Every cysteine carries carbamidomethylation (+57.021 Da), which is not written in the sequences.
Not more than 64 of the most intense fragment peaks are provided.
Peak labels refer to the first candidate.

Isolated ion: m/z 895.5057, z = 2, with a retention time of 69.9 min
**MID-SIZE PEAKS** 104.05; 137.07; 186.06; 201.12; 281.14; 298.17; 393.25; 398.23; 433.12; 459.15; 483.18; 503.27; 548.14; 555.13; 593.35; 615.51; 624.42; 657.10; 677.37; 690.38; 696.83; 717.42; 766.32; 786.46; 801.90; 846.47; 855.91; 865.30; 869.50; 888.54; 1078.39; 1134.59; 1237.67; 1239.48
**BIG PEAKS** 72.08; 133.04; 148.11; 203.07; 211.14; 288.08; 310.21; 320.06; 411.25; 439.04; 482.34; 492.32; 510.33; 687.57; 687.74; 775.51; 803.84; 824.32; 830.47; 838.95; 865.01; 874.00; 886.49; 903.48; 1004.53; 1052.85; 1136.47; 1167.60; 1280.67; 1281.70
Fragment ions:
- 717.42: y6+
- 846.47: y7+
- 903.48: y8+
- 1004.53: y9+
- 1167.60: y10+
- 1280.67: y11+
- 690.38: y12++
- 838.95: y15++
- 211.14: b2+
- 310.21: b3+
- 411.25: b4+
- 510.33: b5+
- 786.46: b7+
- 393.25: b4-H2O+
- 492.32: b5-H2O+
- 869.50: b8-H2O+
- 886.49: precursor-H2O++
- 298.17: internal PVT
- 72.08: Imm-V
Proposed peptide: LPVTVIYTGEGQTK(carb)LK
Assignment confidence: 55%
Other candidates: LPVTVIYTGEGQTKLK(carb), 30%; something else, 15%
Too few site-determining ions to place the modification firmly.

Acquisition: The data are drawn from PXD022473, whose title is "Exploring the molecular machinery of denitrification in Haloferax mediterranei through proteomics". Biological source: Haloferax mediterranei ATCC 33500. Digestion of the proteins employed trypsin. Fragmented using CID.